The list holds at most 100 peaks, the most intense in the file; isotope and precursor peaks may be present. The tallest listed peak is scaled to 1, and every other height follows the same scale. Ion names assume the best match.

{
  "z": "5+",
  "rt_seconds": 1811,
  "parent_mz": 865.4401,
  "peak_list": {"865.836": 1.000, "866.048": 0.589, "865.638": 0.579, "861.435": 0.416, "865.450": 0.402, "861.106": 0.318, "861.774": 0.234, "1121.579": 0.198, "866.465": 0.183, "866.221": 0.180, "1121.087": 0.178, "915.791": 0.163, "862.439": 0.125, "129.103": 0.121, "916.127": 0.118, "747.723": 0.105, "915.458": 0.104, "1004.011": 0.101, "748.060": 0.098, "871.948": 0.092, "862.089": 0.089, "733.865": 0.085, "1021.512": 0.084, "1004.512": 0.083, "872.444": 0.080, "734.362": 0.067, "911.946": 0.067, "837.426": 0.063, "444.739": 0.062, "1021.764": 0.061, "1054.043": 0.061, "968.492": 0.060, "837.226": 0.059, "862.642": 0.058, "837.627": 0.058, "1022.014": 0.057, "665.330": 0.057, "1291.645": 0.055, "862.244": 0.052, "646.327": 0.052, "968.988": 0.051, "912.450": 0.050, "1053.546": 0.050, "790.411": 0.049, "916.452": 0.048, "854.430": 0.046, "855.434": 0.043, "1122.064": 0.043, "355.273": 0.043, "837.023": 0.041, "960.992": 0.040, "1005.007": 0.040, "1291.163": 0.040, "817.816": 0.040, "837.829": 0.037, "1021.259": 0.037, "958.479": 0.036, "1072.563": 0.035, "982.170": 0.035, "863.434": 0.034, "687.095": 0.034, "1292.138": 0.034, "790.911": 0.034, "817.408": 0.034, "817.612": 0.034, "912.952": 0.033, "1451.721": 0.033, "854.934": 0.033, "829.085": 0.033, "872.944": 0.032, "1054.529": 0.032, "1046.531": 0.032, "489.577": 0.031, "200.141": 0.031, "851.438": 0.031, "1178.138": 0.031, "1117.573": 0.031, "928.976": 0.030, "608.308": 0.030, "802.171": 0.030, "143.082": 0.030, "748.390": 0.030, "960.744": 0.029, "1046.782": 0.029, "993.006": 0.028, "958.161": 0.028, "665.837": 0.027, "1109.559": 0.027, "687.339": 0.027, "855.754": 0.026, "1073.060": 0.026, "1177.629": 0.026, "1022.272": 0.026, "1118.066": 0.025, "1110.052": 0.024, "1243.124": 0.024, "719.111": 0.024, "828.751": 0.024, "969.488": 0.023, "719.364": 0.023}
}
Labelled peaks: 444.739 -> y8^2, 608.308 -> y11^2, 665.330 -> y12^2, 733.865 -> y13^2, 489.577 -> y13^3, 854.430 -> y15^2, 911.946 -> y16^2, 968.492 -> y17^2, 1004.011 -> y18^2, 1053.546 -> y19^2, 1117.573 -> y20^2, 828.751 -> y22^3, 1291.163 -> y23^2, 861.106 -> y23^3, 958.161 -> y25^3, 837.023 -> y36^5, 143.082 -> b2, 1451.721 -> b13, 790.411 -> b14^2, 871.948 -> b15^2, 1109.559 -> b19^2, 915.458 -> b24^3, 646.327 -> internal-PSYQVA, 665.837 -> y12^2 13C, 734.362 -> y13^2 13C, 790.911 -> b14^2 13C, 829.085 -> y22^3 13C, 837.226 -> y36^5 13C, 837.426 -> y36^5 13C2, 837.627 -> y36^5 13C3, 854.934 -> y15^2 13C, 855.434 -> y15^2 13C2, 861.435 -> y23^3 13C, 861.774 -> y23^3 13C2, 872.444 -> b15^2 13C, 872.944 -> b15^2 13C2, 912.450 -> y16^2 13C, 912.952 -> y16^2 13C2, 915.791 -> b24^3 13C, 916.127 -> b24^3 13C2, 968.988 -> y17^2 13C, 969.488 -> y17^2 13C2, 1004.512 -> y18^2 13C, 1005.007 -> y18^2 13C2, 1054.043 -> y19^2 13C, 1110.052 -> b19^2 13C, 1118.066 -> y20^2 13C
Proposed peptides:
1) AAVNEQTYKDFLAKYPSYQVALDQLHNTPENRVTEGGR, 0.99
Calculated monoisotopic mass: 4322.1356 Da
Share of listed intensity explained: 38%
Bond coverage: 16 of 37
Source protein: Bacterial extracellular solute-binding protein (DEACI_1310, A0A8S0XVX2)
Protein positions: 363-400
Organism: Acididesulfobacillus acetoxydans
Neutral mass: 4322.164 Da

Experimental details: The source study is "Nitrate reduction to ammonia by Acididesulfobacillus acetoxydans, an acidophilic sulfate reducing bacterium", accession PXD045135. The sample originates from Acididesulfobacillus acetoxydans. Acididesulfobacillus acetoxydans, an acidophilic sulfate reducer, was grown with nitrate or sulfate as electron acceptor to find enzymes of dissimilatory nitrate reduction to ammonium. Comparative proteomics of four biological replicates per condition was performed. Recorded for this sample: strain: DSM 29876; material: cells; medium: anoxic basal medium with glycerol and yeast extract; time: mid-exponential phase; treatment: sulfate as electron acceptor (20 mM sulfate). Cleavage enzyme: trypsin. The spectra come from Orbitrap Exploris 480, and fragmentation was by HCD.